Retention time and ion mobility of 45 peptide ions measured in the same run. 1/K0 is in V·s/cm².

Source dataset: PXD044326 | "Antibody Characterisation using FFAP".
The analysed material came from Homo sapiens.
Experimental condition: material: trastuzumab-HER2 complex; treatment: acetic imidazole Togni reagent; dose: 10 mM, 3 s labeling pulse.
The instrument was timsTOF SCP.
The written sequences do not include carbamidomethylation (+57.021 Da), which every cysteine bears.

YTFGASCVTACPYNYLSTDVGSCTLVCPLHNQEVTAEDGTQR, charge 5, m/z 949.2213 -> 1/K0 1.090, RT 30.7 min
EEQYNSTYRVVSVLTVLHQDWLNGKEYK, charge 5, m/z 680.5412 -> 1/K0 0.901, RT 34.2 min
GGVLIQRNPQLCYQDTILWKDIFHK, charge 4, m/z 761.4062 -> 1/K0 0.943, RT 31.5 min
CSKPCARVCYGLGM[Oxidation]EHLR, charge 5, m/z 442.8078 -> 1/K0 0.793, RT 13.0 min
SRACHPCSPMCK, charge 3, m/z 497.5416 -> 1/K0 0.815, RT 7.9 min
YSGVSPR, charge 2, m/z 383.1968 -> 1/K0 0.734, RT 8.9 min
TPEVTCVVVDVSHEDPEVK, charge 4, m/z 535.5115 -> 1/K0 0.860, RT 23.9 min
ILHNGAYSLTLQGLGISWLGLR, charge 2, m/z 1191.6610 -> 1/K0 1.292, RT 36.7 min
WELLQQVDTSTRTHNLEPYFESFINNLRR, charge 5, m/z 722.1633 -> 1/K0 0.816, RT 35.2 min
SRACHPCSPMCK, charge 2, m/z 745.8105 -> 1/K0 0.972, RT 7.9 min
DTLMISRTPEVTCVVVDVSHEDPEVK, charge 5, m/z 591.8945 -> 1/K0 0.910, RT 28.3 min
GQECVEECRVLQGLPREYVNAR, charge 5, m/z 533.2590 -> 1/K0 0.815, RT 23.2 min
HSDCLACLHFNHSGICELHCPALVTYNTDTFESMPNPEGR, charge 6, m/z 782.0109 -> 1/K0 1.014, RT 28.2 min
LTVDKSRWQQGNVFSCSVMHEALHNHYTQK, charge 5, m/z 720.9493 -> 1/K0 0.937, RT 23.0 min
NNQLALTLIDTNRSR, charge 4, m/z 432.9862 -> 1/K0 0.751, RT 23.7 min
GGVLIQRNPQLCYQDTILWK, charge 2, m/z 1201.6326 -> 1/K0 1.289, RT 28.2 min
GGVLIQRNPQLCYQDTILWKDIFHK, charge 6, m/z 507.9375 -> 1/K0 0.801, RT 31.5 min
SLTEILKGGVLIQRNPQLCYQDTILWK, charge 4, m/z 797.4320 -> 1/K0 0.802, RT 32.5 min
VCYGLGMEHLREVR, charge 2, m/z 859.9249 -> 1/K0 1.148, RT 18.3 min
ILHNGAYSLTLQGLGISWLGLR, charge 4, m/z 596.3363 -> 1/K0 0.900, RT 36.7 min
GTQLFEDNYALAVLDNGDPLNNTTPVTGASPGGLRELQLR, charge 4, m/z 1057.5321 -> 1/K0 1.110, RT 34.9 min
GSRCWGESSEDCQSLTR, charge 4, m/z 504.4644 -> 1/K0 0.823, RT 12.2 min
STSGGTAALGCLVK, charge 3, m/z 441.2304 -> 1/K0 0.796, RT 18.7 min
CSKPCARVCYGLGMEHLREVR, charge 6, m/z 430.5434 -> 1/K0 0.786, RT 15.6 min
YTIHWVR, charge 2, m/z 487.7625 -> 1/K0 0.846, RT 19.5 min
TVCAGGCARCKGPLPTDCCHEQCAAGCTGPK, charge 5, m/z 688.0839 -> 1/K0 0.918, RT 11.3 min
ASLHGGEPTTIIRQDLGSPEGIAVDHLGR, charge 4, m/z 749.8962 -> 1/K0 0.993, RT 24.9 min
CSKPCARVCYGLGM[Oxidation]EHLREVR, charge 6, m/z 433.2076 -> 1/K0 0.783, RT 13.1 min
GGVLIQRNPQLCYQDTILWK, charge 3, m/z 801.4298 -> 1/K0 0.939, RT 28.3 min
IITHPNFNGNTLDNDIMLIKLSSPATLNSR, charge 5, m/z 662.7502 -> 1/K0 0.922, RT 32.0 min
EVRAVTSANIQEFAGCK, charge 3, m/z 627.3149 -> 1/K0 0.811, RT 19.2 min
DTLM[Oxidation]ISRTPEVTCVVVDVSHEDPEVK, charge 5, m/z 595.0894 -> 1/K0 0.872, RT 26.9 min
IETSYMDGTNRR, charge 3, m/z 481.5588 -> 1/K0 0.804, RT 11.1 min
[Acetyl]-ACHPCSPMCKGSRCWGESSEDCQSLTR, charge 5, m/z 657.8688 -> 1/K0 0.847, RT 13.1 min
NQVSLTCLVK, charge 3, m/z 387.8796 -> 1/K0 0.708, RT 21.6 min
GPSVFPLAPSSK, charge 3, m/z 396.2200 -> 1/K0 0.753, RT 22.7 min
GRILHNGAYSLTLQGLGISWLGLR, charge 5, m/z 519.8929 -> 1/K0 0.838, RT 34.3 min
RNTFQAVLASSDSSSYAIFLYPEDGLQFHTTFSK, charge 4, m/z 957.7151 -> 1/K0 1.083, RT 34.1 min
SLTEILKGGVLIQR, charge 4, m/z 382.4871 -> 1/K0 0.778, RT 27.4 min
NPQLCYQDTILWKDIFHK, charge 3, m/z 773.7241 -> 1/K0 0.940, RT 31.7 min
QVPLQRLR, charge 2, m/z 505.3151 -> 1/K0 0.852, RT 12.7 min
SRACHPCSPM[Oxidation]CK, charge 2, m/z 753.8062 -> 1/K0 0.974, RT 7.9 min
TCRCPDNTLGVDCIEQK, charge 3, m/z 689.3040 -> 1/K0 0.870, RT 14.8 min
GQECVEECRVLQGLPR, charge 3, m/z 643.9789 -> 1/K0 0.871, RT 21.3 min
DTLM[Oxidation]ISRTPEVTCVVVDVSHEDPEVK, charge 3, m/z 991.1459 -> 1/K0 1.179, RT 26.9 min